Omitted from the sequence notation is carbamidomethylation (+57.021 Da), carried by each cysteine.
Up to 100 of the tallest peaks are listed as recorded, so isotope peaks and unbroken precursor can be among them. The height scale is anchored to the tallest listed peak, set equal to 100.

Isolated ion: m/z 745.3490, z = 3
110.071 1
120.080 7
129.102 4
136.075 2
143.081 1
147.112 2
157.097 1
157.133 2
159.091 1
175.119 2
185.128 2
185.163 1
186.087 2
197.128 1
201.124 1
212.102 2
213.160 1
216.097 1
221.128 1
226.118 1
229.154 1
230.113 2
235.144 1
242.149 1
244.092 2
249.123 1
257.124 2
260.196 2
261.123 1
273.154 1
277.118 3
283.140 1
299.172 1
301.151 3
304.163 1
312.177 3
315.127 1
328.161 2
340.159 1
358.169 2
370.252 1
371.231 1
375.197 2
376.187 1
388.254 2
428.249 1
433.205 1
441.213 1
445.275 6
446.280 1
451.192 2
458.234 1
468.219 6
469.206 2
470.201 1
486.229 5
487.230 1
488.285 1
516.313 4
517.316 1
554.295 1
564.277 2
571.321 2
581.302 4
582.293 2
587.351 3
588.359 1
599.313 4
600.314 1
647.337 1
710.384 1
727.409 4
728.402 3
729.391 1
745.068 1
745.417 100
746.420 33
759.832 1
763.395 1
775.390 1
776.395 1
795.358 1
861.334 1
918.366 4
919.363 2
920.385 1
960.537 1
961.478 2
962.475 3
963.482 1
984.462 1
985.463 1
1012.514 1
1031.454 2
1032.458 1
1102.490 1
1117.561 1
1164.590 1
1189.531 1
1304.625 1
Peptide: GVFEVLATGGNSALGGDDFDHR
Confidence: probable, 90%
Other possibilities: none found
PTMs: none
Formula: C96H144N28O34
Mass error: -6.6 ppm
Share of listed intensity explained: 11%
Backbone bonds with an ion: 11 of 21
Neutral mass: 2233.025 Da
Order not fixed by the main ion series: G1-V2, V5-L6, T8-N11, G15-D20
Assignments: 175.119 [y1]; 312.177 [y2]; 918.366 [y8]; 1031.454 [y9]; 1102.490 [y10]; 1189.531 [y11]; 759.832 [y15++]; 795.358 [y16++]; 157.097 [b2]; 304.163 [b3]; 433.205 [b4]; 129.102 [a2]; 110.071 [Imm-H]; 120.080 [Imm-F]; 919.363 [y8 13C]; 1032.458 [y9 13C]

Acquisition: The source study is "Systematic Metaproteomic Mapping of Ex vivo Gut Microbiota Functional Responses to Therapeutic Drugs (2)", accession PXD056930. Recorded for this sample: organism: human gut metagenome; material: feces (ex vivo cultured gut microbiota). Proteolysis was carried out with trypsin. The fragmentation method was HCD, and the measurements were made on Orbitrap Exploris 480.